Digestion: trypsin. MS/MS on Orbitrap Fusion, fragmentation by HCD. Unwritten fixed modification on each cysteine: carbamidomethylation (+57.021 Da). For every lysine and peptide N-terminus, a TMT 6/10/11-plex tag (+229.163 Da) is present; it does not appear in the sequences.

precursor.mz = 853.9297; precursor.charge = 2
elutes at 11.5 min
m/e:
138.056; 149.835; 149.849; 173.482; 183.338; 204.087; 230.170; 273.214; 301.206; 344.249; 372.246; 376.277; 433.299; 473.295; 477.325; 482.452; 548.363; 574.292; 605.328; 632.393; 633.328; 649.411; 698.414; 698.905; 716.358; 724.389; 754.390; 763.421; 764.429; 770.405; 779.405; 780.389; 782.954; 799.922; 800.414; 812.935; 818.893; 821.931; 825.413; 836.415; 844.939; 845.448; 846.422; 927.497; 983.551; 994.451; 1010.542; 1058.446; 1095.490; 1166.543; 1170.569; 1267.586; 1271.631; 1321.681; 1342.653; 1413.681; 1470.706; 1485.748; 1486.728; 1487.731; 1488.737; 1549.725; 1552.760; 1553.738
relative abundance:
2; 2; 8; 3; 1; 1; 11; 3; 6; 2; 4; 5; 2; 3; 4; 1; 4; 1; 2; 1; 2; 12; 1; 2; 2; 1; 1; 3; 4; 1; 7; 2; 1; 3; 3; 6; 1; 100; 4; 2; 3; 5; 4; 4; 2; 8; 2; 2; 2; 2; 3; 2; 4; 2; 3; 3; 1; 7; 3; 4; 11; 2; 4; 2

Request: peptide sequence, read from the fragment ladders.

At charge 2+, a precursor m/z of 853.9297 gives a neutral mass of 1705.845 Da.

y series, C-terminal residue first, counted from water plus a proton (19.018):
y1 376.277: +357.259 = K(+229.16)
y2 477.325: +101.048 = T
y3 548.363: +71.038 = A
y4 649.411: +101.048 = T
y5 764.429: +115.018 = D
y6 927.497: +163.068 = Y
Gap from the last y ion to MH+: 779.36 = a gap of unknown composition

From a start of one proton (1.007), the b ions read from the N-terminal end:
b1 301.206: +300.199 = A with the terminal +229.16
b2 372.246: +71.040 = A
b3 473.295: +101.049 = T
b4 633.328: +160.033 = C(+57.02)
b? 1058.446: +425.118 = a gap of unknown composition

Given the precursor mass, the b ion at 633.328 and the y ion at 927.497 break bonds that are 147.03 apart: M(+15.99)

Record: peptide AATCM[Oxidation]YDTATK, matched; mass 1705.842 Da, calculated.

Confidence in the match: secure
Peak annotations: 376.277 y1 | 477.325 y2 | 548.363 y3 | 649.411 y4 | 764.429 y5 | 927.497 y6 | 301.206 b1 | 372.246 b2 | 473.295 b3 | 633.328 b4 | 1058.446 b7 | 632.393 y4-17 | 1010.542 y7-64 | 1170.569 y8-64 | 1342.653 y10-64 | 716.358 b5-64 | 994.451 b7-64 | 1166.543 b9-64 | 1267.586 b10-64 | 273.214 a1 | 344.249 a2 | 605.328 a4 | 821.931 precursor-64^2+ | 844.939 precursor-18^2+ | 230.170 whole tag | 845.448 precursor-18^2+ isotope